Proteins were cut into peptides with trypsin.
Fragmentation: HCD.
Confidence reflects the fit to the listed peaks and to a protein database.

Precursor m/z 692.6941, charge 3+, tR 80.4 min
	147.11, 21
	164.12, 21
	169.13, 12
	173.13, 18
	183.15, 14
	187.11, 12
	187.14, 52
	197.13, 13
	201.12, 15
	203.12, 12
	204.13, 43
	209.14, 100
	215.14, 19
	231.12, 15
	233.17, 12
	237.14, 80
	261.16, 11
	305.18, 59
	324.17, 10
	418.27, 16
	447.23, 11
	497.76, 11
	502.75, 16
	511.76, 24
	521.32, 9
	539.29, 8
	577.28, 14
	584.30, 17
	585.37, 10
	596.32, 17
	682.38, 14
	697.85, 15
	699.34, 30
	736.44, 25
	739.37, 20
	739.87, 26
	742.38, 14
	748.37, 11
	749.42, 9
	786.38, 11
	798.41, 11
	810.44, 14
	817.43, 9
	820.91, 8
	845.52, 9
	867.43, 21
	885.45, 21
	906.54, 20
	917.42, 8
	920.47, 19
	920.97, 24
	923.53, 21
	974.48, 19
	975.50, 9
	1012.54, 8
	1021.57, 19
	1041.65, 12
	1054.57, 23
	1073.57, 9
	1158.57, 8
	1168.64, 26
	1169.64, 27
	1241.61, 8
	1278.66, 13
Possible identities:
1) HVSLFDVSHMLQTYITGK (firm)
Molecular formula: C94H146N24O27S; Theoretical neutral mass: 2075.0510 Da; Mass error: +4.6 ppm; Share of listed intensity explained: 60%; Cleavages seen: 14 of 17; Order not shown by the fragments: H1-V2, L4-D6
Labelled peaks:
147.11 → y1 +K
204.13 → y2 +G
305.18 → y3 +T
418.27 → y4 +I
682.38 → y6 +TY
810.44 → y7 +Q
923.53 → y8 +L
1054.57 → y9 +M
596.32 → y10(2+) +H
1278.66 → y11 +S
920.47 → y16(2+)
237.14 → b2 +HV
324.17 → b3 +S
699.34 → b6 +LFD
798.41 → b7 +V
885.45 → b8 +S
511.76 → b9(2+) +H
577.28 → b10(2+) +M
697.85 → b12(2+) +LQ
748.37 → b13(2+) +T
187.11 → y2-NH3
201.12 → y4-NH3(2+)
867.43 → b8-H2O
502.75 → b9-H2O(2+)
739.37 → b13-H2O(2+)
739.87 → b13-NH3(2+)
820.91 → b14-H2O(2+)
209.14 → a2
233.17 → int LF-CO
261.16 → int LF
920.97 → y16(2+)+i
Probably mixed in: TLFDGLSFITIR, 2+, precursor 691.89. Ions: b2 215.14, y6 736.44, y8 906.54, y9 1021.57, y10 1168.64